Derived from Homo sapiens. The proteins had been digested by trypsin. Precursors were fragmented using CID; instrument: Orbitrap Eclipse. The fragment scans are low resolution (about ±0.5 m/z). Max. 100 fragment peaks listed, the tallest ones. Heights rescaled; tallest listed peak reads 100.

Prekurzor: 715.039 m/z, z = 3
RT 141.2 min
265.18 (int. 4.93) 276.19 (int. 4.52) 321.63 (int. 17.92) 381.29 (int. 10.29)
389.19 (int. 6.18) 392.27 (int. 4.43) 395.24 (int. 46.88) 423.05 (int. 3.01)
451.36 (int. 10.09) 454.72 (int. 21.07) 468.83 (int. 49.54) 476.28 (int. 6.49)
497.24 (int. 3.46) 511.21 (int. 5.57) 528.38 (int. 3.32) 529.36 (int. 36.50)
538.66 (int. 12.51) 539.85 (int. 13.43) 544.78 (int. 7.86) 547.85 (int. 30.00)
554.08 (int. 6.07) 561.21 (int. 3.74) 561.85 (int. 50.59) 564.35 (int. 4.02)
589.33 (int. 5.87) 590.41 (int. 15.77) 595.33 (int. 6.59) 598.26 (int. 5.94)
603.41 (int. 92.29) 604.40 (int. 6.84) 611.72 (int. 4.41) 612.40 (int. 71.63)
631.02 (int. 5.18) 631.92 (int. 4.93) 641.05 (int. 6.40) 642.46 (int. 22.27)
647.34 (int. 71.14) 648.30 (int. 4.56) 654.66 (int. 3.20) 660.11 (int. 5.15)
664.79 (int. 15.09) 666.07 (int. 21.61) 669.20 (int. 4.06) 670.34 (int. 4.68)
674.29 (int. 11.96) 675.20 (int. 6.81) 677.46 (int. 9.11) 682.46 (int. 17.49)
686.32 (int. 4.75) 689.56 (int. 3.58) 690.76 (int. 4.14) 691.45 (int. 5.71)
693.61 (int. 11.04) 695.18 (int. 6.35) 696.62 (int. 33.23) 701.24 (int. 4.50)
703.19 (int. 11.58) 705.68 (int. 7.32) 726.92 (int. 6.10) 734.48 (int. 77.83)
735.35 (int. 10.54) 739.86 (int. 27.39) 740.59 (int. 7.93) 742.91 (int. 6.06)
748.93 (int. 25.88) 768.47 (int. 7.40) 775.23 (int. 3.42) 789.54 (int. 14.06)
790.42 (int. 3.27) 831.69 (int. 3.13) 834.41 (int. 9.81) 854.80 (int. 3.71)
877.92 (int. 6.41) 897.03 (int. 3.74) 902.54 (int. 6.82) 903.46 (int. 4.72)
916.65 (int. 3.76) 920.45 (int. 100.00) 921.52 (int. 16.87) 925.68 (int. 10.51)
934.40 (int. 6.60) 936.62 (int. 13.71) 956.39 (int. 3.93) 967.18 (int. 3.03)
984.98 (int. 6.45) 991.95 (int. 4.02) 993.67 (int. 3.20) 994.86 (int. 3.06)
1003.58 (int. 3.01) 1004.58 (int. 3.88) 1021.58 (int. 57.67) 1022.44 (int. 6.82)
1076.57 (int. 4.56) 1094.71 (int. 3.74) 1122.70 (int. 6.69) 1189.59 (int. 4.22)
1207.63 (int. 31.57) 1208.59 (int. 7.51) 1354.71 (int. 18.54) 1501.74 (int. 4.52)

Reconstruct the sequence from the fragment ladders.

The precursor sits at m/z 715.039 with charge 3+, so the neutral mass is 2142.095 Da.

y ladder (C-terminus first), start = water + proton (19.018):
y2 276.19: +257.17 = a gap, perhaps A + W, or C(+57.02) + P, or E + Q, or R + T
y4 476.28: +200.09 = a gap, perhaps A + E, or L/I + S, or T + V
y5 590.41: +114.13 = N
y6 647.34: +56.93 = G
y7 734.48: +87.14 = S
y8 920.45: +185.97 = W
y9 1021.58: +101.13 = T
y10 1207.63: +186.05 = W
y11 1354.71: +147.08 = F
y12 1501.74: +147.03 = F
Spacing between the final y ion and MH+: 641.36 = an unassigned stretch

b series, read from the N-terminus, starting from a proton (1.007):
b1 392.27: +391.26 = S with the terminal +304.21
b2 529.36: +137.09 = H
b3 642.46: +113.10 = L/I
b4 789.54: +147.08 = F
b5 936.62: +147.08 = F
b6 1122.70: +186.08 = W

That gives [+304.2071]-SHLFFWTWSGN<gap 200.09><gap 257.17>; these steps do not settle the rest. Read L as L or I.

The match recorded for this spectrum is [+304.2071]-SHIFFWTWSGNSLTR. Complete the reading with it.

- SL: calculated 200.116, observed 200.09
- TR: calculated 257.149, observed 257.17
Its calculated mass is 2142.097 Da, and the precursor gives 2142.095.

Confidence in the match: 0.99
Matched peaks:
- b2++, 265.18
- y2, 276.19
- b3++, 321.63
- b1, 392.27
- b4++, 395.24
- b5++, 468.83
- y4, 476.28
- b2, 529.36
- b6++, 561.85
- y5, 590.41
- b7-H2O++, 603.41
- b7++, 612.40
- b3, 642.46
- y6, 647.34
- y6 isotope, 648.30
- b8-H2O++, 696.62
- y7, 734.48
- y7 isotope, 735.35
- b9-H2O++, 739.86
- b9++, 748.93
- b4, 789.54
- b4 isotope, 790.42
- b11++, 834.41
- y8-H2O, 902.54
- y8, 920.45
- y8 isotope, 921.52
- b13-H2O++, 925.68
- b5, 936.62
- y9-H2O, 1003.58
- y9-NH3, 1004.58
- y9, 1021.58
- y9 isotope, 1022.44
- a6, 1094.71
- b6, 1122.70
- y10-H2O, 1189.59
- y10, 1207.63
- y10 isotope, 1208.59
- y11, 1354.71
- y12, 1501.74